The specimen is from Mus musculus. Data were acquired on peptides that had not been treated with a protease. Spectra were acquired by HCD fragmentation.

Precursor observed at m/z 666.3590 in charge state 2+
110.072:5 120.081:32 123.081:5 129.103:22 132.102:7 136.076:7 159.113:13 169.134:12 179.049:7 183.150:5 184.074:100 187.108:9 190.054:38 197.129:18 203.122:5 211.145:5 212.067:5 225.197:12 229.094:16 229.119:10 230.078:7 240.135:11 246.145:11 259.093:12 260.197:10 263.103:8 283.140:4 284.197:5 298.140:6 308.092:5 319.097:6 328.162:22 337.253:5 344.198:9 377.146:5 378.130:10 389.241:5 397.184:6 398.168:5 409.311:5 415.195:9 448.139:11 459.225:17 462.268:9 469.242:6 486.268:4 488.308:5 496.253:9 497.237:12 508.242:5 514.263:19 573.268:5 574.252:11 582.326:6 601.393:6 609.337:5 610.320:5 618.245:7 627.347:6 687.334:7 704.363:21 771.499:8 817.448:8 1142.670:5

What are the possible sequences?
1. (ac)-M(ox)EEIGILVEKI: firm, 99%

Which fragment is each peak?
132.102 (y1), 190.054 (b1), 260.197 (y2), 319.097 (b2), 389.241 (y3), 448.139 (b3), 488.308 (y4), 601.393 (y5), 618.245 (b5), 771.499 (y7), 1142.670 (y10)